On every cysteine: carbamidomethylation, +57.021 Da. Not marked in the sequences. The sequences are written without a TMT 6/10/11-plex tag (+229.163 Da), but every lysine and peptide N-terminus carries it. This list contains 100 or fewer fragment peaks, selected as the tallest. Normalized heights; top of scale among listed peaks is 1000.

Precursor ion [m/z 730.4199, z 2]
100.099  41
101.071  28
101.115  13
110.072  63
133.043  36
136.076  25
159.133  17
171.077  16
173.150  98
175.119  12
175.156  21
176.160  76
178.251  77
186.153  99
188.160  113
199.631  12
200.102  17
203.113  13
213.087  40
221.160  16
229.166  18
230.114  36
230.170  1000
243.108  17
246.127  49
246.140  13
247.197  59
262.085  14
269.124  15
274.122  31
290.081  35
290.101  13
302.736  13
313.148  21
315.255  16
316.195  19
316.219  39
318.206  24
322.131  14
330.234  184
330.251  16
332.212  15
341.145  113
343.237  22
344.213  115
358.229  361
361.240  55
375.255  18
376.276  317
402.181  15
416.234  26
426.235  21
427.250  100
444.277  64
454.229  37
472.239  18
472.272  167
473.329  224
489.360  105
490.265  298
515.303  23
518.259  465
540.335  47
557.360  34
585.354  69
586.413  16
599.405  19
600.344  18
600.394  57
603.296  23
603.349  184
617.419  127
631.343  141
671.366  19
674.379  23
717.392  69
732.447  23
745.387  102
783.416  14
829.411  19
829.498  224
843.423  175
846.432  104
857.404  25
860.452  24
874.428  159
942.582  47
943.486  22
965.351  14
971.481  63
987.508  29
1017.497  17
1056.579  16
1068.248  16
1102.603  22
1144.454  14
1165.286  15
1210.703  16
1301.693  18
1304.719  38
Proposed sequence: QCLPDQLK (near certain, 99%)
Error: -1.2 ppm | Share of listed intensity explained: 57% | Backbone bonds with an ion: 7 of 7 | Protein: CCR4-NOT transcription complex subunit 9 (CNOT9, Q92600) | Species: Homo sapiens | Neutral mass: 1458.825 Da
Marked peaks:
intact tag	230.170
b2	518.259
b1	358.229
y1	376.276
a2	490.265
y5	829.498
a3	603.349
a1	330.234
b5	843.423
b3	631.343
y3	617.419
PDQ internal	341.145
y2	489.360
b6	971.481
y3-NH3	600.394
y6	942.582
LPDQ internal	454.229
immonium C(cam)	133.043
immonium Q	101.071
y4	732.447
y7	1102.603
a6	943.486
y3-H2O	599.405

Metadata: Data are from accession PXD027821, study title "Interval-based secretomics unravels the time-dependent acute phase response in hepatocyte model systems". Sample from Homo sapiens. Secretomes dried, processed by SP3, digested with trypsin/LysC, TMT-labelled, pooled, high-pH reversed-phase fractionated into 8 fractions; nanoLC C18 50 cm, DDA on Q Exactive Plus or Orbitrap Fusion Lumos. Recorded for this sample: material: secretome (cell culture supernatant). Digest: trypsin.